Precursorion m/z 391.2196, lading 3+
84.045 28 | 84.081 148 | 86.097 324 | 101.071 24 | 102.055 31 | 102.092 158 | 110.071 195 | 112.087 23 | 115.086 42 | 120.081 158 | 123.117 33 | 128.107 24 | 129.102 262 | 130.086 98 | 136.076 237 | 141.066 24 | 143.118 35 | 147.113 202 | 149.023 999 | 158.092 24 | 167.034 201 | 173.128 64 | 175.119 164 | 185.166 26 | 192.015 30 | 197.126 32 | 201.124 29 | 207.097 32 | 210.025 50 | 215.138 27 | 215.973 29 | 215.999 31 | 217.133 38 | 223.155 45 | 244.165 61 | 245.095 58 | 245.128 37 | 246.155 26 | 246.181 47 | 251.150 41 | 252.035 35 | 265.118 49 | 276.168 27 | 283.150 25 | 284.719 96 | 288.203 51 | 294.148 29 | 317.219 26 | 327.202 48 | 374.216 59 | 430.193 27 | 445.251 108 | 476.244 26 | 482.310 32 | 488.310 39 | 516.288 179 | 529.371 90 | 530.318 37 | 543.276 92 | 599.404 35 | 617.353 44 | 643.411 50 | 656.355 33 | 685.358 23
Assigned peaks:
mz,ion
84.045,immonium E-H2O
84.081,immonium K-NH3
86.097,immonium L/I
101.071,immonium Q
102.055,immonium E
112.087,immonium R-NH3
158.092,y1-NH3
175.119,y1
246.155,y2
374.216,y3
430.193,b4
445.251,y4
516.288,y5
543.276,b5
656.355,b6
Proposed peptide: KEGDLLAAQAR, probability 0.99
Modifications: none
Formula: C49H86N16O17
Matched intensity: 24%
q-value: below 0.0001
Source protein: Prelamin-A/C (Lmna, P48678)
Residues: 123-133
Taxon: Mus musculus

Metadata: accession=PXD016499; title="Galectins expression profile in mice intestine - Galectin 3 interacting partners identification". Taxonomy: Mus musculus. Conditions of this sample: strain: C57BL/6; material: jejunum enterocytes. Digestion of the proteins employed trypsin. Ions fragmented via HCD.